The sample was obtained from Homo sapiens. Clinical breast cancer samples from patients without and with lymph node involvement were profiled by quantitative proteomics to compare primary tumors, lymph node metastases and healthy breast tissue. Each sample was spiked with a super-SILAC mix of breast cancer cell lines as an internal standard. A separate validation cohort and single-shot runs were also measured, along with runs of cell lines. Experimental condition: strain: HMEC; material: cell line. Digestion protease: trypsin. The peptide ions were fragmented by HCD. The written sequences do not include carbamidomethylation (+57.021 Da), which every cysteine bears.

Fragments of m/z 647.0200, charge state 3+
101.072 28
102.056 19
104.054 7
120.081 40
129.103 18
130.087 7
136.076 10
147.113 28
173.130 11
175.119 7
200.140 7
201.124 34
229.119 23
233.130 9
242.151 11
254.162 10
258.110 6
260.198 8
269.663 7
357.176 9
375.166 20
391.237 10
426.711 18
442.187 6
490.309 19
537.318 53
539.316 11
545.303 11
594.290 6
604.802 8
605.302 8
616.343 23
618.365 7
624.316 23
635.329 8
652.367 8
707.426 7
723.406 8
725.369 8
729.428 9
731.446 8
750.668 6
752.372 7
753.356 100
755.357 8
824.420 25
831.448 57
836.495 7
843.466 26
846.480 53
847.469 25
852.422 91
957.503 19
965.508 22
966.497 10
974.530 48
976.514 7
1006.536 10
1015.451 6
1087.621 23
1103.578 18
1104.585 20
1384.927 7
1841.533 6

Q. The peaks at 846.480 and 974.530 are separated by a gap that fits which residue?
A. The spacing comes out at 128.050. That corresponds to glutamine (Q), residue mass 128.059.

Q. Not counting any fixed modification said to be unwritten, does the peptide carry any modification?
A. No, none to report.

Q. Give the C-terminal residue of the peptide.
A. That is lysine (K).

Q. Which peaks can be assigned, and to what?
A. 147.11 = y1; 260.20 = y2; 391.24 = y3; 490.31 = y4; 618.37 = y5; 731.45 = y6; 846.48 = y7; 974.53 = y8; 1087.62 = y9; 254.16 = b2; 624.32 = b6; 753.36 = b7; 852.42 = b8; 426.71 = b8++; 965.51 = b9; 604.80 = b11++; 725.37 = b13++; 129.10 = y1-H2O; 130.09 = y1-NH3; 957.50 = y8-NH3; 201.12 = int EV-CO; 229.12 = int EV; 242.15 = int LQ; 357.18 = int LQD; 101.07 = immonium Q; 102.06 = immonium E; 104.05 = immonium M; 605.30 = b11++ iso1

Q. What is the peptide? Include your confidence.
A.
  PRPSGEEVLQDIQVMLK (0.99)

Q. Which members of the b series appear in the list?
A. b2, b6, b7, b8, b9, b11 and b13.